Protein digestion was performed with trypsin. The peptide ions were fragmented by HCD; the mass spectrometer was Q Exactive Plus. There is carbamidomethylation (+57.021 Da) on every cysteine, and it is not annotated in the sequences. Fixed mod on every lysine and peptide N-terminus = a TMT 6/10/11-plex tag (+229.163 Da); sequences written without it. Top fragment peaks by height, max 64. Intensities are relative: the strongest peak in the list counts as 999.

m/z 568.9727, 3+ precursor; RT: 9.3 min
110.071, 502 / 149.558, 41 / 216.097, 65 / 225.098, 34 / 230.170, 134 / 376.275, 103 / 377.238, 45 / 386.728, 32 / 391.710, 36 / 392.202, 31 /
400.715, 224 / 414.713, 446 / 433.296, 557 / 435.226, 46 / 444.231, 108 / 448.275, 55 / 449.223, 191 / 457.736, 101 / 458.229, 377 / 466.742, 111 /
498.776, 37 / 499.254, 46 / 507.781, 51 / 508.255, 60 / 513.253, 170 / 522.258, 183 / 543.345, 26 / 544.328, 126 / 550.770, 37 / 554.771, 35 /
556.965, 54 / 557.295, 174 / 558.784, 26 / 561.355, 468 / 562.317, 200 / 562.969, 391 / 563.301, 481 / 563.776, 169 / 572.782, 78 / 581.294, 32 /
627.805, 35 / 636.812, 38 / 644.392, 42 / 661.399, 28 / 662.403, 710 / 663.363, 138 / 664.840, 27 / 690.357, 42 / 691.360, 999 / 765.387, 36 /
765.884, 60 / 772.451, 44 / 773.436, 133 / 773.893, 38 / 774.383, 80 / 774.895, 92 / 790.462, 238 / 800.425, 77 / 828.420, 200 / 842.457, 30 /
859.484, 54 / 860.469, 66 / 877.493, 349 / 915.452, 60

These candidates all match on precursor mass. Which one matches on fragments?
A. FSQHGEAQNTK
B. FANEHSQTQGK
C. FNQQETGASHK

Answer: B
The b and y ions that match come to 7 for A, 19 for B and 3 for C.

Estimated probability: 0.99
What each peak is:
  376.275 y1+
  433.296 y2+
  561.355 y3+
  662.403 y4+
  790.462 y5+
  877.493 y6+
  507.781 y7++
  664.840 y10++
  377.238 b1+
  448.275 b2+
  562.317 b3+
  691.360 b4+
  828.420 b5+
  414.713 b5++
  915.452 b6+
  458.229 b6++
  522.258 b7++
  572.782 b8++
  636.812 b9++
  543.345 y3-H2O+
  544.328 y3-NH3+
  644.392 y4-H2O+
  772.451 y5-H2O+
  773.436 y5-NH3+
  386.728 y5-H2O++
  859.484 y6-H2O+
  860.469 y6-NH3+
  498.776 y7-H2O++
  449.223 b6-H2O++
  513.253 b7-H2O++
  563.776 b8-H2O++
  627.805 b9-H2O++
  663.363 a4+
  800.425 a5+
  562.969 parent-H2O+++
  563.301 parent-NH3+++
  216.097 internal-SQ
  225.098 internal-HS
  110.071 imm H
  230.170 intact tag